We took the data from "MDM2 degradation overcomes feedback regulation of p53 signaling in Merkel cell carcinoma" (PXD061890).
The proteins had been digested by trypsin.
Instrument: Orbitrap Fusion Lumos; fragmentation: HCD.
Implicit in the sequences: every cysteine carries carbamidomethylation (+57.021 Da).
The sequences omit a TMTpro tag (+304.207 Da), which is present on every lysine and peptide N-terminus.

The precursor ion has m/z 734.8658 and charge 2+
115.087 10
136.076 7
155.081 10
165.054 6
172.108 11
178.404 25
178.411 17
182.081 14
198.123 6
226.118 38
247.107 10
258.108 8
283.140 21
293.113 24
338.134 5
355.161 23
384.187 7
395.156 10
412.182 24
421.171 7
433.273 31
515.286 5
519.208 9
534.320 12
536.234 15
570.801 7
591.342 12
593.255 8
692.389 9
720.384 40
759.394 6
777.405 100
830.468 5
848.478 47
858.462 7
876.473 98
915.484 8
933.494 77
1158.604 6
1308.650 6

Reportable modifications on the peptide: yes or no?
The answer is no.

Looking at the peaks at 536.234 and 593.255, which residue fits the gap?
The peaks are 57.021 apart, matching glycine (G) with residue mass 57.021.

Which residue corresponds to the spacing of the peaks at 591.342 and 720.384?
That is a gap of 129.042, so it matches glutamate (E) (residue mass 129.043).

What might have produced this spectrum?
QTGEGVGPQEY (99%)

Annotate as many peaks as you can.
- 182.081: y1
- 536.234: y4
- 593.255: y5
- 433.273: b1
- 534.320: b2
- 591.342: b3
- 720.384: b4
- 777.405: b5
- 876.473: b6
- 933.494: b7
- 1158.604: b9
- 293.113: y2-H2O
- 421.171: y3-H2O
- 519.208: y4-NH3
- 759.394: b5-H2O
- 858.462: b6-H2O
- 915.484: b7-H2O
- 692.389: a4
- 848.478: a6
- 155.081: GP internal
- 198.123: PQ-CO internal
- 226.118: PQ internal
- 258.108: QE internal
- 283.140: GPQ internal
- 355.161: PQE internal
- 412.182: GPQE internal
- 136.076: immonium Y

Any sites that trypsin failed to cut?
No missed cleavages.